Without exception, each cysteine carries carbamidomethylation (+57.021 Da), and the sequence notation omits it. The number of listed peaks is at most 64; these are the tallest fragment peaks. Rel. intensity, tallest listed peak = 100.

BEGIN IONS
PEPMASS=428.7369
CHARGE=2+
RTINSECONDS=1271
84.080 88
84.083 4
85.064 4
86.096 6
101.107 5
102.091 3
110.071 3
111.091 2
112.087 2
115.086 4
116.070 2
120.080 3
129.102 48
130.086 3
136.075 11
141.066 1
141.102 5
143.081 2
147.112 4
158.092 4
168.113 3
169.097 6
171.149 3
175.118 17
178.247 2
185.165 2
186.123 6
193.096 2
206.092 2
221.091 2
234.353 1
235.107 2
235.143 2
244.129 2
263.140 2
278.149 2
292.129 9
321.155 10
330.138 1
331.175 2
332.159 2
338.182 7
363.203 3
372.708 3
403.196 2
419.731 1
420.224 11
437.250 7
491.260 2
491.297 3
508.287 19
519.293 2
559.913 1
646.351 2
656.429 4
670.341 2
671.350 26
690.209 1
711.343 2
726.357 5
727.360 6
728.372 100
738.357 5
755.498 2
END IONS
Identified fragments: 175.118 (y1 +R), 338.182 (y2 +Y), 437.250 (y3 +V), 508.287 (y4 +A), 671.350 (y5 +Y), 728.372 (y6 +G), 186.123 (b2 +KG), 420.224 (b4 +YA), 519.293 (b5 +V), 158.092 (y1-NH3), 321.155 (y2-NH3), 491.260 (y4-NH3), 711.343 (y6-NH3), 168.113 (b2-H2O), 169.097 (b2-NH3), 331.175 (b3-H2O), 332.159 (b3-NH3), 403.196 (b4-NH3), 101.107 (a1), 491.297 (a5), 419.731 (parent-H2O++), 193.096 (internal-GY-CO), 221.091 (internal-GY), 235.107 (internal-YA), 235.143 (internal-VY-CO), 263.140 (internal-VY), 292.129 (internal-GYA), 84.080 (Imm-K-NH3), 112.087 (Imm-R-NH3), 136.075 (Imm-Y)
Sequence: KGYAVYR
Confidence: very high, 99%
Error: -1.2 ppm; Share of listed intensity explained: 72%; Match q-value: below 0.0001; Protein: Small ribosomal subunit protein bS16 (rpsP, A0A2A6ECG5); Protein positions: 13-19

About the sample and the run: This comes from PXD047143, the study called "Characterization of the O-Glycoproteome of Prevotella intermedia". Material from Prevotella intermedia ATCC 25611 = DSM 20706 was analysed. Conditions of this sample: strain: ATCC 25611. Cleaved with trypsin. The instrument was Orbitrap Fusion Lumos.